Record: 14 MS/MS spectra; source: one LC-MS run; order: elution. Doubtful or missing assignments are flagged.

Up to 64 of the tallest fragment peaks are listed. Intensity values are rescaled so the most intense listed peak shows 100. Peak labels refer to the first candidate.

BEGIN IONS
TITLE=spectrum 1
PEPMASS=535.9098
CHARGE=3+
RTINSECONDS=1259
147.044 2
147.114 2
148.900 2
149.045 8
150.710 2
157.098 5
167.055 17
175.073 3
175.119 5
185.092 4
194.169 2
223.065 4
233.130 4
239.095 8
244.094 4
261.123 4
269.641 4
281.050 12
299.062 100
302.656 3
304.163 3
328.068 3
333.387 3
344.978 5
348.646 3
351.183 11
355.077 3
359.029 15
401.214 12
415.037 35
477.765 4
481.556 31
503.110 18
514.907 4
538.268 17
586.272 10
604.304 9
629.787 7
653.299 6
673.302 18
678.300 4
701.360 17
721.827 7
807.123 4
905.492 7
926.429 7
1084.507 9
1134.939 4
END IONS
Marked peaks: y1 +R (175.119) | y2 +E (304.163) | y3 +P (401.214) | y4 +H (538.268) | y4++ (269.641) | y5 +D (653.299) | y8 +SSV (926.429) | y10 +SA (1084.507) | y11++ +S (586.272) | y12++ +S (629.787) | y13++ +S (673.302) | y14++ +P (721.827) | y14+++ (481.556) | b2 +YP (261.123) | a2 (233.130)
Match: YPSSSSASSVDHPER [99%]
Theoretical neutral mass: 1604.7067 Da
Bonds covered: 11 of 14
Organism: Arabidopsis thaliana

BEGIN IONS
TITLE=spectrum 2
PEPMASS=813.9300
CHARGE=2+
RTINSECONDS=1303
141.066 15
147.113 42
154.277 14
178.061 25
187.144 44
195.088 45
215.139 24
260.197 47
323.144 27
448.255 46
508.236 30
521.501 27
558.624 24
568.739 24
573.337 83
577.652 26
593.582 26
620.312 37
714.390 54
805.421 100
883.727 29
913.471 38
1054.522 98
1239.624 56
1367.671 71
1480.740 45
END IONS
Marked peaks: y1 +K (147.113) | y2 +L (260.197) | y6 (573.337) | y9 +PQD (913.471) | b2 +TL (215.139) | b6 (714.390) | b9 +PQD (1054.522) | b12 +GGA (1239.624) | b12++ (620.312) | b13 +Q (1367.671) | b14 +L (1480.740) | a2 (187.144) | prec-NH3++ (805.421)
Match: TLQNTRPQDGGAQLK [90%]
Theoretical neutral mass: 1625.8485 Da
Bonds covered: 6 of 14

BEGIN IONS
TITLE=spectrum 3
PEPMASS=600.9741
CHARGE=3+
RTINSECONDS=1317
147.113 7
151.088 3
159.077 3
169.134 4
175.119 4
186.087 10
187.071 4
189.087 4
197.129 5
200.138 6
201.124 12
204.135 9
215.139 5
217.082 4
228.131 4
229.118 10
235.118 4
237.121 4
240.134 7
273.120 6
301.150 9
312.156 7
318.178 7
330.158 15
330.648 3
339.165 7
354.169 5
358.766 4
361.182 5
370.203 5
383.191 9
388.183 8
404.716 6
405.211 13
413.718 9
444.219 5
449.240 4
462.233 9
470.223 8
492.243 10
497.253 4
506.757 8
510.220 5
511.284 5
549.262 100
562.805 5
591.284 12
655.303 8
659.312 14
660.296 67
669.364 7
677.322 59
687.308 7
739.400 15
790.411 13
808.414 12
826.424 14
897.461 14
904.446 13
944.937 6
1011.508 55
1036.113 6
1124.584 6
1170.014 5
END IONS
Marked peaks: y1 +K (147.113) | y2 +G (204.135) | y3 +N (318.178) | y4 +S (405.211) | y5 +S (492.243) | y6 +G (549.262) | y7 +Q (677.322) | y7++ (339.165) | y8 +I (790.411) | y9 +N (904.446) | b2 +VE (229.118) | b7 (739.400) | b7++ (370.203) | b8 +S (826.424) | b8++ (413.718) | b9 +A (897.461) | b9++ (449.240) | b10 +N (1011.508) | b11 +I (1124.584) | b11++ (562.805) | y3-NH3 (301.150) | y4-NH3 (388.183) | y7-H2O (659.312) | y7-NH3 (660.296) | y7-H2O++ (330.158) | y7-NH3++ (330.648) | y9-NH3++ (444.219) | b8-H2O (808.414) | b8-H2O++ (404.716) | b10-H2O++ (497.253) | a2 (201.124) | int. AS (159.077) | int. PV-CO (169.134) | int. AN (186.087) | int. DA (187.071) | int. PV (197.129) | int. SAN (273.120) | int. PVD (312.156) | int. PVDA (383.191) | int. PVDAS (470.223)
Match: VEKPVDASANIQGSSNGK [99%]
Theoretical neutral mass: 1799.9014 Da
Bonds covered: 12 of 17

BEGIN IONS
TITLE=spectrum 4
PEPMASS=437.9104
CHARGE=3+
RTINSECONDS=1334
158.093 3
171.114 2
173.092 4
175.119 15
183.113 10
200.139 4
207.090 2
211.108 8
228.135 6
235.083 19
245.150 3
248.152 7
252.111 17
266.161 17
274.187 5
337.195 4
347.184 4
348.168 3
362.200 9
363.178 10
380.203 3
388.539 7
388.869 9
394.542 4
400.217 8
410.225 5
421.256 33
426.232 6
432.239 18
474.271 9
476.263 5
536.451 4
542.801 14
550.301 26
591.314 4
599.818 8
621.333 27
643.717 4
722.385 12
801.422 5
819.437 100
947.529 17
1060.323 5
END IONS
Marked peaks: y1 +R (175.119) | y2 +V (274.187) | y3 +F (421.256) | y4 +E (550.301) | y5 +A (621.333) | y6 +T (722.385) | y7 +P (819.437) | y7++ (410.225) | y8 +K (947.529) | y8++ (474.271) | y9++ +H (542.801) | y9+++ (362.200) | y10++ +N (599.818) | y10+++ (400.217) | b2 +LN (228.135) | y1-NH3 (158.093) | y7-H2O (801.422) | y10-NH3++ (591.314) | b2-NH3 (211.108) | b3-H2O (347.184) | b3-NH3 (348.168) | b4-NH3 (476.263) | a2 (200.139) | a3 (337.195) | prec-NH3+++ (432.239) | int. TA (173.092) | int. NH (252.111) | int. HK (266.161) | int. NHK (380.203)
Match: LNHKPTAEFVR [99%]
Theoretical neutral mass: 1310.7095 Da
Bonds covered: 10 of 10

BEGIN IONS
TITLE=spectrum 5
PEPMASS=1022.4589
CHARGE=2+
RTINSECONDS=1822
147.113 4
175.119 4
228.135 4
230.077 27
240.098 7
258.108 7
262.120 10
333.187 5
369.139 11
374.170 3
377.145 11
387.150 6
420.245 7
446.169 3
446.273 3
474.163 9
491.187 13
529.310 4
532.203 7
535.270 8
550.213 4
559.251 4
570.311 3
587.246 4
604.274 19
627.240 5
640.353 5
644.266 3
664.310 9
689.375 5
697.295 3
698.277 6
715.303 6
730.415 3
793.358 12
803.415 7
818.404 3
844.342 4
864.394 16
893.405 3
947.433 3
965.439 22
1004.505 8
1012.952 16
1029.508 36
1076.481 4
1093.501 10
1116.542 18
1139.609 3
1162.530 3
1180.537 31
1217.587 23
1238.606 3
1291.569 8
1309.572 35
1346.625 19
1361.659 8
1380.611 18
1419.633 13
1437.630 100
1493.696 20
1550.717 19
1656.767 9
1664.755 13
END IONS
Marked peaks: no assignments
Match: unknown
Part of the spectrum fits: EQEYFETSPEYGHLASR, charge 2, m/z 1021.96; its peaks: y1 (175.119) | b2 (258.108) | y3 (333.187) | b3 (387.150) | y4 (446.273) | b4 (550.213) | y6 (640.353) | y7 (803.415) | y9 (1029.508) | y10 (1116.542) | y11 (1217.587) | y12 (1346.625) | y13 (1493.696) | y14 (1656.767)

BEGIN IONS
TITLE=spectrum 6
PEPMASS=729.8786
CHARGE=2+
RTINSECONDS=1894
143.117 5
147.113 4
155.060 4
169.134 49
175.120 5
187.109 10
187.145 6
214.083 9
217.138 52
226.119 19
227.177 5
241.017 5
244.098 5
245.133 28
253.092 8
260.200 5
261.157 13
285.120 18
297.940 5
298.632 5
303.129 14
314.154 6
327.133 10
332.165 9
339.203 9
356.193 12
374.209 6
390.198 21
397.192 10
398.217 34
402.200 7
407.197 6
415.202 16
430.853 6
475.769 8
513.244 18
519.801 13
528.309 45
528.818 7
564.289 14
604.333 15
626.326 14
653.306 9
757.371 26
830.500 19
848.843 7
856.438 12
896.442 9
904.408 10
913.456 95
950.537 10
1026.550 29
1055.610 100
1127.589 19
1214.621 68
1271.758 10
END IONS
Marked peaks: y1 +K (147.113) | y2 +N (261.157) | y3 +H (398.217) | y4 +D (513.244) | y5 +I (626.326) | y6 +M (757.371) | y7 +V (856.438) | y8 +G (913.456) | y9 +I (1026.550) | y10 +T (1127.589) | y11 +S (1214.621) | b2 +LM (245.133) | b3 +S (332.165) | y8-NH3 (896.442) | b3-H2O (314.154) | b4-H2O (415.202) | a2 (217.138) | int. DH (253.092)
Match: LMSTIGVMIDHNK [99%]
Theoretical neutral mass: 1457.7371 Da
Bonds covered: 11 of 12
Apparently also in the isolation window: VSGSAPQLITIGADK, charge 2, m/z 728.90; its peaks: b2 (187.109) | y4 (390.198) | b5 (402.200) | y6 (604.333) | y8 (830.500) | y10 (1055.610)

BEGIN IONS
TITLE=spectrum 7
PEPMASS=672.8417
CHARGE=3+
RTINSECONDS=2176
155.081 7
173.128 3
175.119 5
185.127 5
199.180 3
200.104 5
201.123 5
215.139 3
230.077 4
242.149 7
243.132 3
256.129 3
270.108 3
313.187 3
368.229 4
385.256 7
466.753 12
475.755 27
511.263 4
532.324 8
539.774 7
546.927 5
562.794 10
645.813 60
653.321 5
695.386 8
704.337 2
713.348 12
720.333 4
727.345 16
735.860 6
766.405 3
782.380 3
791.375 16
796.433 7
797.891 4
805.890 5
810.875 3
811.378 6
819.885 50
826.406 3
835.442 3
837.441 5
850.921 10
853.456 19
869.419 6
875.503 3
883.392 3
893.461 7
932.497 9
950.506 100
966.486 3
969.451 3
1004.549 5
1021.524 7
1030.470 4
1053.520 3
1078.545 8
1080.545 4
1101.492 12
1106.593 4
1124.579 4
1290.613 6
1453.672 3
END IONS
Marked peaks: no assignments
Match: no reliable match

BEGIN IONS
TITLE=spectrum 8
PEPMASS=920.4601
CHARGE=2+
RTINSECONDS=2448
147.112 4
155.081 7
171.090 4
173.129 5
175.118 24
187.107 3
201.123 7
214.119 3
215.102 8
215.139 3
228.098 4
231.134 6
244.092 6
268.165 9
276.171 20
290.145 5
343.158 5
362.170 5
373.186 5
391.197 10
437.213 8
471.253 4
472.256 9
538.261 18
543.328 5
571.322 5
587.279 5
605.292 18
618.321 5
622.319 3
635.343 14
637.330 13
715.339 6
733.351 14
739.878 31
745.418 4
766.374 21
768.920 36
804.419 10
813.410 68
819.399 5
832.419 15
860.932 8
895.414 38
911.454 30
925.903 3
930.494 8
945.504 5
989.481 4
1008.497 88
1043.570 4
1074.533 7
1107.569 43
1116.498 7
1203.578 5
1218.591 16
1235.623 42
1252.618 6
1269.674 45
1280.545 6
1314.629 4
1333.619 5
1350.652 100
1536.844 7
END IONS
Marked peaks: y1 +R (175.118) | y2 +D (290.145) | y3 +F (437.213) | y4 +T (538.261) | y5 +V (637.330) | y6 +E (766.374) | y7 +E (895.414) | y8 +L (1008.497) | y9 +V (1107.569) | y10 +Q (1235.623) | y10++ (618.321) | y11 +D (1350.652) | y12++ +K (739.878) | y13++ +F (813.410) | b2 +VD (215.102) | b3 +F (362.170) | b5 +KD (605.292) | b6 +Q (733.351) | b7 +V (832.419) | b8 +L (945.504) | b10 +EE (1203.578) | y10-NH3 (1218.591) | y11-NH3 (1333.619) | b4-H2O (472.256) | b5-H2O (587.279) | b6-H2O (715.339) | a2 (187.107) | a7 (804.419) | prec-H2O++ (911.454) | int. VT-CO (173.129) | int. VT (201.123) | int. DQ (244.092) | int. FK (276.171) | int. DQV (343.158) | int. DFK (391.197) | int. KDQV (471.253)
Match: VDFKDQVLEEVTFDR [99%]
Theoretical neutral mass: 1838.9050 Da
Bonds covered: 13 of 14

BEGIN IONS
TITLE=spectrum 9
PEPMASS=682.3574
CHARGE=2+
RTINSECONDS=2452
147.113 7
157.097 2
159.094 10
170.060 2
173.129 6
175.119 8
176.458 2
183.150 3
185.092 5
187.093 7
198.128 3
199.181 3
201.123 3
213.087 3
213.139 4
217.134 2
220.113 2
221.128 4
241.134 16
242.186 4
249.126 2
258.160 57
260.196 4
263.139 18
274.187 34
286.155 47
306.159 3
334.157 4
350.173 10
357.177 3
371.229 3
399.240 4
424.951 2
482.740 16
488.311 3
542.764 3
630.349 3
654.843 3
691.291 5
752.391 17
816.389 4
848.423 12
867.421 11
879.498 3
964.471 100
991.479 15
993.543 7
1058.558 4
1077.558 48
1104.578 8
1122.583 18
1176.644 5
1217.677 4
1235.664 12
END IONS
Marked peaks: no assignments
Match: unassigned

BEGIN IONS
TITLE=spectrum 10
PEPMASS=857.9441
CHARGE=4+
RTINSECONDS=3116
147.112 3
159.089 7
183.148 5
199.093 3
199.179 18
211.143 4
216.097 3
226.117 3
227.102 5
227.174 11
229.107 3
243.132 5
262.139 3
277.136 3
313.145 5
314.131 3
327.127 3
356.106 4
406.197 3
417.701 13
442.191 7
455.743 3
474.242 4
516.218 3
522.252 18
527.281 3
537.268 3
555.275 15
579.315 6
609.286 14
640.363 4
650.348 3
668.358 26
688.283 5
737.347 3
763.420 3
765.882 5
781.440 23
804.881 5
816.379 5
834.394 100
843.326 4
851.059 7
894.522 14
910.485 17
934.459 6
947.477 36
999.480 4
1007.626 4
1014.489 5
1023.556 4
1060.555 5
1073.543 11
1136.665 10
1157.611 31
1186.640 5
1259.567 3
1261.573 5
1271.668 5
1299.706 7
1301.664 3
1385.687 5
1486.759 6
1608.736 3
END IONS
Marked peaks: y1 +K (147.112) | y2 +D (262.139) | y4 +PY (522.252) | y5 +S (609.286) | y6 +Q (737.347) | y7 +P (834.394) | y7++ (417.701) | y8 +L (947.477) | y8++ (474.242) | y9 +I (1060.555) | y10 +P (1157.611) | y10++ (579.315) | y11 +N (1271.668) | y12 +N (1385.687) | y13 +T (1486.759) | b2 +IL (227.174) | b6 (668.358) | b7 +L (781.440) | b8 +I (894.522) | b11 +LEY (1299.706) | y7-H2O (816.379) | b6-H2O (650.348) | b7-H2O (763.420) | a2 (199.179) | a6 (640.363) | int. LP-CO (183.148) | int. LP (211.143) | int. SQ (216.097) | int. PQ (226.117) | int. PE (227.102) | int. LE (243.132) | int. PES (314.131) | int. LEY (406.197) | int. PESQ (442.191) | int. WTNN (516.218) | int. PESQL (555.275) | imm(W) (159.089)
Match: ILPESQLILEYIDQTWTNNPILPQSPYDK [99%]
Theoretical neutral mass: 3427.7551 Da
Bonds covered: 17 of 28

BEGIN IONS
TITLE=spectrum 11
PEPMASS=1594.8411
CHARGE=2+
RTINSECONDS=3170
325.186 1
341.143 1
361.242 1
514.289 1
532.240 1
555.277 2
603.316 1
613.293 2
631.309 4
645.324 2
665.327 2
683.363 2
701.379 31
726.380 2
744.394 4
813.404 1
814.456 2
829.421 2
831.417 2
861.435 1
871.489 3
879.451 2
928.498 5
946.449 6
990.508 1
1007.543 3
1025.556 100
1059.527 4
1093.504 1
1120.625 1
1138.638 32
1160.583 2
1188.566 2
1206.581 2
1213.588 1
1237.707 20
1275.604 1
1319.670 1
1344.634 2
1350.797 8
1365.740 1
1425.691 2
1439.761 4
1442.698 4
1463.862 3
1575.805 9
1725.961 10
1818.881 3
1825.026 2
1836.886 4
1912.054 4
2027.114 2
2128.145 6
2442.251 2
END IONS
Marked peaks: no assignments
Match: no reliable match
Part of the spectrum fits: MVADTLLSDITDSVFDLIVLPGGLPGGETLK, charge 2, m/z 1593.84; its peaks: y3 (361.242) | b6 (631.309) | y7 (701.379) | b7 (744.394) | y9 (871.489) | b9 (946.449) | y11 (1025.556) | b11 (1160.583) | y13 (1237.707) | y14 (1350.797) | b17 (1836.886) | y20 (2027.114) | y21 (2128.145)

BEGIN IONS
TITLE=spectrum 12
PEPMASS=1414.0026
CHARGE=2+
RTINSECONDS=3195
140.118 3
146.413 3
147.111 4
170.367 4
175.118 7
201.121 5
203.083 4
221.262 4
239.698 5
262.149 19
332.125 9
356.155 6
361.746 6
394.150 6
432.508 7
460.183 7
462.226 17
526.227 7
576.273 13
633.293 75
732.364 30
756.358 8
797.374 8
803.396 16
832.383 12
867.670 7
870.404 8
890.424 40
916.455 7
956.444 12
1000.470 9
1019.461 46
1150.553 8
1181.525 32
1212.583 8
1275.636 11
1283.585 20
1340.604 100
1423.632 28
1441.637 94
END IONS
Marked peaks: no assignments
Match: none found

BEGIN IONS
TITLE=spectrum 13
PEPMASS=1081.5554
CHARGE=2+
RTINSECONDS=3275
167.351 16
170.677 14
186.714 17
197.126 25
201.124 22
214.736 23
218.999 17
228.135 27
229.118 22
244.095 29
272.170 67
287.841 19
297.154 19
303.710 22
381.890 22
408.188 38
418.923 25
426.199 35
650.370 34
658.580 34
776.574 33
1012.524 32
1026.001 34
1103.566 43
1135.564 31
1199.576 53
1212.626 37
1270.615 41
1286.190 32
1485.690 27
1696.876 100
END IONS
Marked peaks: no assignments
Match: none found

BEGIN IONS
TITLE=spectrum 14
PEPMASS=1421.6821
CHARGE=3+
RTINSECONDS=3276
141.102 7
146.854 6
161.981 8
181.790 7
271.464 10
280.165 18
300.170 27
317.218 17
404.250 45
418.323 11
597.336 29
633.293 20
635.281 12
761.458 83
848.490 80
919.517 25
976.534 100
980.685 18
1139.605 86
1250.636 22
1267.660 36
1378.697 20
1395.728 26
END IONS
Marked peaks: no assignments
Match: no reliable match

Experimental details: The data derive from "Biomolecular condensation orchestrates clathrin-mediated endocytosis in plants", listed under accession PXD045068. The sample was obtained from Arabidopsis thaliana. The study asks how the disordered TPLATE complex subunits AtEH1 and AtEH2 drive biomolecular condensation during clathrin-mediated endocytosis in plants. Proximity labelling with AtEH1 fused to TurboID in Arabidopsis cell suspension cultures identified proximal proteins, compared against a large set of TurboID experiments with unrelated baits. Sample details: strain: PSB-D; material: cell suspension culture. Proteins were subjected to digestion with trypsin. Acquisition was done on Q Exactive.